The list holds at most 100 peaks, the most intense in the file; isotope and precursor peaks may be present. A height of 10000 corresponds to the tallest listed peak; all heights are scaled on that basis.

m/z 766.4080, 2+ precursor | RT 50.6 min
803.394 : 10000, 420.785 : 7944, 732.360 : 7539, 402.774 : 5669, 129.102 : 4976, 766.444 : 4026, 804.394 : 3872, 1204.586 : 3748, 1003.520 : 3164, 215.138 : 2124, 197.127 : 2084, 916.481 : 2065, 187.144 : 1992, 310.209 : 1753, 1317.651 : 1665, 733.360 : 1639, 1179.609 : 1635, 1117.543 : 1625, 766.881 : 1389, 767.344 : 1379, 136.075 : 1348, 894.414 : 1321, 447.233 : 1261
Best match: ITLSNSLAGLDSNAR 0.99
Modified residues: none; Chemical formula: C63H110N20O24; Theoretical neutral mass: 1530.8002 Da; Error: +0.8 ppm; Bonds covered: 8 of 14; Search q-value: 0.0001; Protein: 2-acyl-1-lysophosphatidylinositol acyltransferase (CST26, P38226); Species: Saccharomyces cerevisiae; Measured neutral mass: 1530.801 Da; Order not fixed by the main ion series: I1-T2, G9-D11, S12-R15
Fragment ions:
| m/z | ion |
|---|---|
| 803.394 | y8 |
| 732.360 | y7 |
| 804.394 | y8 M+1 |
| 1204.586 | y12 |
| 1003.520 | y10 |
| 215.138 | b2 |
| 197.127 | b2-H2O |
| 916.481 | y9 |
| 187.144 | a2 |
| 310.209 | b3-H2O |
| 1317.651 | y13 |
| 733.360 | y7 M+1 |
| 1117.543 | y11 |
| 447.233 | y4 |

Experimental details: The sample was sourced from Saccharomyces cerevisiae. Conditions of this sample: strain: BY4741; material: cells; genotype: NAT3-protein A tagged; treatment: bait Nat3p (NatB); extract: IgG affinity purification of translating ribosomes (sel-TRAP). The proteins were cleaved with trypsin. Note that the data were acquired on Q Exactive with HCD fragmentation.